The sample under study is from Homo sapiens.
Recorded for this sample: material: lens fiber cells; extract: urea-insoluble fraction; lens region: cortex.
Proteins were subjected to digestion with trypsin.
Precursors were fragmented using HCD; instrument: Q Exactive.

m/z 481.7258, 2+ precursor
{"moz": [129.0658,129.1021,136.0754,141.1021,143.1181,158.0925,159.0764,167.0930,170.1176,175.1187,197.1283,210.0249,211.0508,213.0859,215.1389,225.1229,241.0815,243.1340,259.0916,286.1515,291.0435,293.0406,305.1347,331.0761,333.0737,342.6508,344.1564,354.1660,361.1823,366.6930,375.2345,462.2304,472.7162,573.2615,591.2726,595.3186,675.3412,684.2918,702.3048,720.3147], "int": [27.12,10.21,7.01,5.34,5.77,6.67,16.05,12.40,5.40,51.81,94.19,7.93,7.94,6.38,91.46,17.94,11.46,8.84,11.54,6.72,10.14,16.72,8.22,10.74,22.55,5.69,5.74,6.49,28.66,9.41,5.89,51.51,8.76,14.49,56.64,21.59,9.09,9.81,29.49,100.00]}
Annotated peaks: 175.1187 (y1 +R) | 361.1823 (y2 +E(cam)) | 462.2304 (y3 +T) | 591.2726 (y4 +E) | 720.3147 (y5 +E) | 243.1340 (b2 +EI) | 158.0925 (y1-NH3) | 344.1564 (y2-NH3) | 573.2615 (y4-H2O) | 702.3048 (y5-H2O) | 225.1229 (b2-H2O) | 354.1660 (b3-H2O) | 215.1389 (a2) | 472.7162 (parent-H2O 2+) | 241.0815 (int. EE-H2O) | 259.0916 (int. EE)
Assignment: EIEETE(cam)R
Confidence in the match: 90%
Formula: C38H63N11O18
Theoretical neutral mass: 961.4353 Da
Explained intensity: 59%
Bond coverage: 5 of 6